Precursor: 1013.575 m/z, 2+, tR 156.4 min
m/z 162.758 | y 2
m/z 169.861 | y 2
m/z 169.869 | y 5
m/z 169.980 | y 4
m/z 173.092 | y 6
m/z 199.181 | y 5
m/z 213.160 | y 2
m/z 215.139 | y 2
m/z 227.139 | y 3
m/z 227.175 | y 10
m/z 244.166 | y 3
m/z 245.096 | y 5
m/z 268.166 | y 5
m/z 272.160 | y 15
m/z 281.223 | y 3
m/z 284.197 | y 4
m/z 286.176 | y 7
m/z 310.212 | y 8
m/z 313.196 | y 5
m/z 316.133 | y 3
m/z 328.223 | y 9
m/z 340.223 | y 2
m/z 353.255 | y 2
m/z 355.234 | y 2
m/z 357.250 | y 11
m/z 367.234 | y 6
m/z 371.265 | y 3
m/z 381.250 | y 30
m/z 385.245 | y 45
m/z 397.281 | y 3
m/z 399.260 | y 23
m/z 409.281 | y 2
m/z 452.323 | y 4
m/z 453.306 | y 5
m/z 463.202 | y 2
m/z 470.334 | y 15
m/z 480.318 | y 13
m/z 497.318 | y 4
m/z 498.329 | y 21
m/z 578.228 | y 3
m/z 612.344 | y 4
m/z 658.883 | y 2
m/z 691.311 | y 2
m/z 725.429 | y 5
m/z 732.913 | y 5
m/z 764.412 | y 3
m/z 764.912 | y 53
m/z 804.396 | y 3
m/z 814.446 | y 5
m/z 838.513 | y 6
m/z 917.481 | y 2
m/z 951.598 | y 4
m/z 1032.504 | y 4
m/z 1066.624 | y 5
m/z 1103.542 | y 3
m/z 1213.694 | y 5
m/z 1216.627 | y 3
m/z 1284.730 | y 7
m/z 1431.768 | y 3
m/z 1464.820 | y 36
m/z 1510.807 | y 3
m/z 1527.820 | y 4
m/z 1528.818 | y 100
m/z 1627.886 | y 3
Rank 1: ILTAVPM[+15.9949]AFDIIIDAISAK[+8.0142]
Confidence: 99%
Modified residues: oxidation on M7 and a heavy SILAC label on K19 | Matched intensity: 85% | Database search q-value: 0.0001 | Taxon: Drosophila melanogaster
Labelled peaks:
y3: 313.20
y5: 497.32
y6: 612.34
y7: 725.43
y8: 838.51
y9: 951.60
y10: 1066.62
y11: 1213.69
y12: 1284.73
y13: 1431.77
y14: 1528.82
y14^2: 764.91
y15: 1627.89
y15^2: 814.45
b2: 227.18
b3: 328.22
b4: 399.26
b5: 498.33
y14-CH4SO: 1464.82
y14-H2O: 1510.81
y14-CH4SO^2: 732.91
b3-H2O: 310.21
b4-H2O: 381.25
b5-H2O: 480.32
a2: 199.18
a4: 371.27
a5: 470.33
internal-TA: 173.09
internal-LT: 215.14
internal-PM[+15.9949]: 245.10
internal-AVP: 268.17
internal-TAV: 272.16
internal-LTA: 286.18
internal-PM[+15.9949]A: 316.13
internal-LTAV: 385.25
internal-PM[+15.9949]AF: 463.20
internal-PM[+15.9949]AFD: 578.23
internal-PM[+15.9949]AFDI: 691.31

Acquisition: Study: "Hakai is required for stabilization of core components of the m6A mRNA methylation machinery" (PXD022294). In terms of species, the sample is from Drosophila melanogaster. Proteins were proteolysed with trypsin. Spectra from Q Exactive Plus, fragmentation method HCD.